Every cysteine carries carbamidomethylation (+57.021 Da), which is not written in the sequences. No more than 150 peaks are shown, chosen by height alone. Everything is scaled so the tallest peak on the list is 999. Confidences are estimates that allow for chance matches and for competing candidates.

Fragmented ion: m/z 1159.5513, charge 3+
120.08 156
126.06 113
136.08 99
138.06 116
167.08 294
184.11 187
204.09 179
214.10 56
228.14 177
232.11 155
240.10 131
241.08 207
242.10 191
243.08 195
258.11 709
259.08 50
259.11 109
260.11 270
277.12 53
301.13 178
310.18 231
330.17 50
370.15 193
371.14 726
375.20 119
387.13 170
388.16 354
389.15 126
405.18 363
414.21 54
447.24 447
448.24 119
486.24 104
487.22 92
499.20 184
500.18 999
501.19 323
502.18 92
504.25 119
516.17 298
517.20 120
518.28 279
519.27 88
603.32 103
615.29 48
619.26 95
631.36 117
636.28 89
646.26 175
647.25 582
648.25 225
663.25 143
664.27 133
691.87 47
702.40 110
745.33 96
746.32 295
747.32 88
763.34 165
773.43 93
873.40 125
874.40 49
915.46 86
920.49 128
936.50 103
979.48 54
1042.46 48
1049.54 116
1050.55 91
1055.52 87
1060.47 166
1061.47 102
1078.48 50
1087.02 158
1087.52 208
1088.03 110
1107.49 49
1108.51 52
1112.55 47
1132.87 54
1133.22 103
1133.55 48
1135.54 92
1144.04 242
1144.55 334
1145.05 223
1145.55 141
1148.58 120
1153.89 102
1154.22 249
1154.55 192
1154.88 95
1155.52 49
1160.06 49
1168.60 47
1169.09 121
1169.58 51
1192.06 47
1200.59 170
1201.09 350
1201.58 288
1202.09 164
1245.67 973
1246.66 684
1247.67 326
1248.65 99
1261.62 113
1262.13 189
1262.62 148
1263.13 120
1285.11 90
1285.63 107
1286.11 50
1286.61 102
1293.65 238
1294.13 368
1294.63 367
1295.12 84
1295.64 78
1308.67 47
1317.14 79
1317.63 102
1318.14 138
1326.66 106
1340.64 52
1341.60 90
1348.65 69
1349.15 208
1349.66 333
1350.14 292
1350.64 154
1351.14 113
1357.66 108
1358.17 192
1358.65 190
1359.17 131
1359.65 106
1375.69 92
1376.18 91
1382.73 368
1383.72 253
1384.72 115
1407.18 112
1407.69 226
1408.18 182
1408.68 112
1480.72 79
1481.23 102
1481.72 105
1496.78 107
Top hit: QMQEFVQWLNSEEAM[+15.9949]NLHPVEFAALAHYK
Estimated probability: 99%
Alternative assignments: none
Formula: C157H230N40O46S2
Calculated mass: 3475.6329 Da
Precursor error: -0.2 ppm
Share of listed intensity explained: 67%
Species: Homo sapiens
Order not fixed by the main ion series: Q1-M2, S11-L17, P19-V20, Y28-K29
Peak labels: 120.08 is imm. F, 136.08 is imm. Y, 228.14 is internal VQ, 232.11 is a2, 240.10 is internal QE-H2O, 242.10 is b2-H2O, 243.08 is b2-NH3, 258.11 is internal QE, 259.11 is internal QE isotope, 260.11 is b2, 277.12 is internal EF, 301.13 is internal HY, 310.18 is y2, 370.15 is b3-H2O, 371.14 is b3-NH3, 375.20 is internal FVQ, 388.16 is b3, 405.18 is internal QEF, 414.21 is internal VQW, 447.24 is y3, 448.24 is y3 isotope, 499.20 is b4-H2O, 500.18 is b4-NH3, 501.19 is b4-NH3 isotope, 504.25 is internal QEFV, 517.20 is b4, 518.28 is y4, 519.27 is y4 isotope, 631.36 is y5, 636.28 is a5, 646.26 is b5-H2O, 647.25 is b5-NH3, 648.25 is b5-NH3 isotope, 664.27 is b5, 691.87 is y12 2+, 702.40 is y6, 745.33 is b6-H2O, 746.32 is b6-NH3, 747.32 is b6-NH3 isotope, 763.34 is b6, 773.43 is y7, 873.40 is b7-H2O, 874.40 is b7-H2O isotope, 920.49 is y8, 1049.54 is y9, 1050.55 is y9 isotope, 1060.47 is b8-NH3, 1061.47 is b8-NH3 isotope, 1087.02 is y19 2+, 1087.52 is y19 2+ isotope, 1088.03 is y19 2+ 2nd isotope, 1107.49 is b18-H2O 2+, 1135.54 is y20-NH3 2+, 1144.04 is y20 2+, 1192.06 is y21-NH3 2+, 1200.59 is y21 2+, 1201.09 is y21 2+ isotope, 1201.58 is y21 2+ 2nd isotope, 1202.09 is y21 2+ 3rd isotope, 1245.67 is y11, 1246.66 is y11 isotope, 1247.67 is y11 2nd isotope, 1261.62 is y22-CH4SO 2+, 1262.13 is y22-CH4SO 2+ isotope, 1285.11 is y22-NH3 2+, 1286.61 is b10-H2O, 1293.65 is y22 2+, 1348.65 is y23-H2O 2+, 1349.15 is y23-NH3 2+, 1349.66 is y23-NH3 2+ isotope, 1357.66 is y23 2+, 1358.17 is y23 2+ isotope, 1382.73 is y12, 1383.72 is y12 isotope, 1384.72 is y12 2nd isotope, 1407.18 is y24 2+, 1407.69 is y24 2+ isotope, 1408.18 is y24 2+ 2nd isotope, 1408.68 is y24 2+ 3rd isotope, 1480.72 is y25 2+, 1481.23 is y25 2+ isotope, 1481.72 is y25 2+ 2nd isotope

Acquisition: The sample analysed here came from Homo sapiens. Sample conditions: method: LC-MS/MS Q Exactive. The digest was prepared with trypsin. Dissociation method: HCD.